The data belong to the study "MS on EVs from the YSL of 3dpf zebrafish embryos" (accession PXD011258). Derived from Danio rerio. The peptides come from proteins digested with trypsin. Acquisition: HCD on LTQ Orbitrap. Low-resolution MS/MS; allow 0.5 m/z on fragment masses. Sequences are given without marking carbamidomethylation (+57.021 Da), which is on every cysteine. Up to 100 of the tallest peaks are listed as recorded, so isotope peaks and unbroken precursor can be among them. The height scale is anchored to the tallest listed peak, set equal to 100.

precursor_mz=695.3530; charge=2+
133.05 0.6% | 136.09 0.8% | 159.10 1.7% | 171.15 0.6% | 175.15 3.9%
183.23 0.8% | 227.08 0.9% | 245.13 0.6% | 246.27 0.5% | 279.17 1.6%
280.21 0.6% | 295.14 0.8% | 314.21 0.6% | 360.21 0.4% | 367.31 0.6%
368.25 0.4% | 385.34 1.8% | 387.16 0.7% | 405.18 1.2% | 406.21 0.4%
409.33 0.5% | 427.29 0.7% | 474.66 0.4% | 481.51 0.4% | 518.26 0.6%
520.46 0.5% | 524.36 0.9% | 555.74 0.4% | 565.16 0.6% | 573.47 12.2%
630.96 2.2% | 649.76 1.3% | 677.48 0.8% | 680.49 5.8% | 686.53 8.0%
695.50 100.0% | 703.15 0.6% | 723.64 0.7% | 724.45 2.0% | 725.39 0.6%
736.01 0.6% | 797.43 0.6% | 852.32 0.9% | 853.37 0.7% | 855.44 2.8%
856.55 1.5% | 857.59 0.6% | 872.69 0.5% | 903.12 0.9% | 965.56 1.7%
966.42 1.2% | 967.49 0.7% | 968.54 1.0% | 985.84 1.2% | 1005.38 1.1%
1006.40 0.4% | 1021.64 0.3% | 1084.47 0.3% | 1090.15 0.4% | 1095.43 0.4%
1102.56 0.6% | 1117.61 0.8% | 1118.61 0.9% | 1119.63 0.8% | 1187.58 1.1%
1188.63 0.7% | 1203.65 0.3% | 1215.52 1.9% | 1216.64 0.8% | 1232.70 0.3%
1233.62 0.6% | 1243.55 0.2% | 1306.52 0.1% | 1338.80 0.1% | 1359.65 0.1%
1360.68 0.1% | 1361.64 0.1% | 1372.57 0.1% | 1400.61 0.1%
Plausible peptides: {"(+42.01)-SDCLMSLRPIR": "highly likely"}
Theoretical neutral mass: 1388.6904 Da
Matched intensity: 27%
Backbone bonds with an ion: 7 of 10
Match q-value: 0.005
Protein: Beta-crystallin B1 isoform X1 (crybb1, A0AC58GIF7)
Taxon: Danio rerio
Stretches of unproven order: M5-R8
Annotation: 573.47 [y_9²⁺]; 686.53 [precursor-H2O²⁺]; 175.15 [y_1]; 855.44 [y_7-NH3]; 630.96 [y_10²⁺]; 724.45 [y_6-NH3]; 1215.52 [b_10]; 385.34 [y_3]; 856.55 [y_7-NH3 M+1]; 405.18 [b_3]; 985.84 [y_8]; 1187.58 [a_10]; 1005.38 [b_8]; 968.54 [y_8-NH3]; 227.08 [b_2-H2O]; 524.36 [y_4-NH3]; 1216.64 [b_10 M+1]; 723.64 [y_6-H2O]; 387.16 [b_3-H2O]; 367.31 [y_3-H2O]; 518.26 [b_4]; 725.39 [y_6-NH3 M+1]; 245.13 [b_2]; 1102.56 [b_9]; 872.69 [y_7]; 406.21 [b_3 M+1]; 1006.40 [b_8 M+1]; 1084.47 [b_9-H2O]